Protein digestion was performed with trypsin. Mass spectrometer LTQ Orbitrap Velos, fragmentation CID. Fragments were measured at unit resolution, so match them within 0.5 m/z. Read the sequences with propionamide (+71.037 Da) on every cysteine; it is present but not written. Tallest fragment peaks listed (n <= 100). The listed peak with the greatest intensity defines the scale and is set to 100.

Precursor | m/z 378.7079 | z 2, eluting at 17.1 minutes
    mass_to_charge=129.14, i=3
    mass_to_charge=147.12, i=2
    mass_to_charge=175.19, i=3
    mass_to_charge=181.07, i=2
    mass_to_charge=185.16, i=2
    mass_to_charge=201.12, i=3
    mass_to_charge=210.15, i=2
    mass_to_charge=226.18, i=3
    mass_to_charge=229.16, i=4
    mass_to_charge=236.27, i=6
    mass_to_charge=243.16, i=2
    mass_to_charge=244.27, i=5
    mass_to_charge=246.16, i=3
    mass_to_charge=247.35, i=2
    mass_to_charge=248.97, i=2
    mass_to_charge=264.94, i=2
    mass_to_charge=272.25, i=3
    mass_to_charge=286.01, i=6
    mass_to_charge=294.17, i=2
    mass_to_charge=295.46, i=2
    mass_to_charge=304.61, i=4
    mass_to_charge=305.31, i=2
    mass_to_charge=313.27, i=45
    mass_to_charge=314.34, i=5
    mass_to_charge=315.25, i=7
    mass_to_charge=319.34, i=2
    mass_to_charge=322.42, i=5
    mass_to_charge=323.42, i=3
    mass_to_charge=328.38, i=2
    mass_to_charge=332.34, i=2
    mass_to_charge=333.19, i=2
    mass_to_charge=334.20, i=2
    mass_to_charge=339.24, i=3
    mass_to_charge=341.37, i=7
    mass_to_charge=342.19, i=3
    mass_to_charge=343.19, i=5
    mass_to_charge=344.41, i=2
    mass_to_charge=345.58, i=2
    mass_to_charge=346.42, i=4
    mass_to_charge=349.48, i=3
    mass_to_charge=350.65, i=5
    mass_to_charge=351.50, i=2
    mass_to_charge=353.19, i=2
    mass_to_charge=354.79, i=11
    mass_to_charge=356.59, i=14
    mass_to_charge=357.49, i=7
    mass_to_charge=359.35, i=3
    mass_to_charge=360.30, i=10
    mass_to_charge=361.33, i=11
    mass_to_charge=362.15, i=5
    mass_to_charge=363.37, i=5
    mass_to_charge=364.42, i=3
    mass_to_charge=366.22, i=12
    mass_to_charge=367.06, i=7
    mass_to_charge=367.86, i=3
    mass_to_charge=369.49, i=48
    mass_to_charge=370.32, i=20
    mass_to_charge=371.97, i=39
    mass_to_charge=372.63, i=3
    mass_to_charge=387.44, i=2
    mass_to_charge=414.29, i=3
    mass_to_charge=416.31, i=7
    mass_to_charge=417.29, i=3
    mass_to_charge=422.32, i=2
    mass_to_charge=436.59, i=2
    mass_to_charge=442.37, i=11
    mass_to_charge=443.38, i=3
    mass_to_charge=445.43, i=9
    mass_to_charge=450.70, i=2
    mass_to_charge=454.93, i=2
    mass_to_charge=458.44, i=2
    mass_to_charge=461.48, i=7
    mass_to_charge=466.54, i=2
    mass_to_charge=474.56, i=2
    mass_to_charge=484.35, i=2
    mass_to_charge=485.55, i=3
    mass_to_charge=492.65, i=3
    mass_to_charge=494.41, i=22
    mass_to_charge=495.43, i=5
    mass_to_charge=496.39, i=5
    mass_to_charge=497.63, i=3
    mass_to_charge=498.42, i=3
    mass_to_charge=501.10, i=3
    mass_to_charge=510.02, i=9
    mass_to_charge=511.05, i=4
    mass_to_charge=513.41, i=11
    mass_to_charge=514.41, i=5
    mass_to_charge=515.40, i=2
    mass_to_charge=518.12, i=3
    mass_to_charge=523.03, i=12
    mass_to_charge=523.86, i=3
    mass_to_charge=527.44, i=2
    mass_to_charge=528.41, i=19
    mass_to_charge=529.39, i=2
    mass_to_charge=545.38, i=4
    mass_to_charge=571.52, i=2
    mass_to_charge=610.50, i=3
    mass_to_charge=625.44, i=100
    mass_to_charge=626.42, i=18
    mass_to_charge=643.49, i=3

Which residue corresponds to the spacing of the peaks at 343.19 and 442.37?
The interval measures 99.18 and matches valine (V), residue mass 99.07.

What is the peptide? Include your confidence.
MPNVAPK
Estimated confidence: 99%
Could also be: none in contention

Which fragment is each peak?
625.44: y6+
369.49: p-H2O++
313.27: y6++
528.41: y5+
626.42: y6+ isotope
513.41: b5+
442.37: b4+
343.19: b3+
514.41: b5+ isotope
244.27: y2+
229.16: b2+
443.38: b4+ isotope
147.12: y1+
529.39: y5+ isotope

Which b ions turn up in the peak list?
b2, b3, b4 and b5.